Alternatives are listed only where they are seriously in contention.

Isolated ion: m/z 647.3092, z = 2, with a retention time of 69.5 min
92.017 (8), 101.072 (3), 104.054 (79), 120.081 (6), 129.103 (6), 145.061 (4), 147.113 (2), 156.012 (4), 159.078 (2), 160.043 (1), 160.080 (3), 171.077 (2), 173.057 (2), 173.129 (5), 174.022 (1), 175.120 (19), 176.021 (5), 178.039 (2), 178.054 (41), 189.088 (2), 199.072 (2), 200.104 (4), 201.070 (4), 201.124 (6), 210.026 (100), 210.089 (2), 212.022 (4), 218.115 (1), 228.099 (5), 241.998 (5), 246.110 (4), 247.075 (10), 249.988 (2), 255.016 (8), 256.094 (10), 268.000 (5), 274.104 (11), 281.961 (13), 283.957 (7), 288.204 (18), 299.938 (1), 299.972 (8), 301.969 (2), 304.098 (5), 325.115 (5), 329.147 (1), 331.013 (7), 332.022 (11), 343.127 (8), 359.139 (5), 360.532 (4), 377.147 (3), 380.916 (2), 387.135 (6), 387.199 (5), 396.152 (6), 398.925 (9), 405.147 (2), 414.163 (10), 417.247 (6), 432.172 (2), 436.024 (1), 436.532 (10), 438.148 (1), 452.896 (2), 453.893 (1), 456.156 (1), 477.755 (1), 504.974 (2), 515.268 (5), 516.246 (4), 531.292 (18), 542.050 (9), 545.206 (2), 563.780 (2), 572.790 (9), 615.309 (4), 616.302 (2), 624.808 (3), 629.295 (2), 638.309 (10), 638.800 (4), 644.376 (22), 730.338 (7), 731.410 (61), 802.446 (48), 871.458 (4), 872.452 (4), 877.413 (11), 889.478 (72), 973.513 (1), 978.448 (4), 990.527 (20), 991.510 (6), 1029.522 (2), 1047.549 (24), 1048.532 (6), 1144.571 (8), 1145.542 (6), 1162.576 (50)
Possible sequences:
  MN(deam)GTSASLNELR [99%]
Mods: deamidation on N2
Chemical formula: C51H88N16O21S
Calculated mass: 1292.6031 Da
Explained intensity: 57%
Order not fixed by the main ion series: none
Ion assignments: 104.054 [M immonium] | 145.061 [internal N(deam)G-CO] | 159.078 [internal GT] | 171.077 [internal TS-H2O] | 173.057 [internal N(deam)G] | 173.129 [internal SL-CO] | 175.120 [y1] | 189.088 [internal TS] | 201.124 [internal SL] | 228.099 [internal GTS-H2O] | 246.110 [internal GTS] | 247.075 [b2] | 256.094 [internal N(deam)GT-H2O] | 274.104 [internal N(deam)GT] | 288.204 [y2] | 304.098 [b3] | 387.135 [b4-H2O] | 405.147 [b4] | 417.247 [y3] | 515.268 [y10-H2O²⁺] | 531.292 [y4] | 545.206 [b6-H2O] | 572.790 [y11-H2O²⁺] | 638.309 [p-H2O²⁺] | 638.800 [p-NH3²⁺] | 644.376 [y5] | 731.410 [y6] | 802.446 [y7] | 872.452 [y8-NH3] | 889.478 [y8] | 990.527 [y9] | 1047.549 [y10] | 1144.571 [y11-H2O] | 1145.542 [y11-NH3] | 1162.576 [y11]

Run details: The digest was prepared with trypsin. Run on Q Exactive.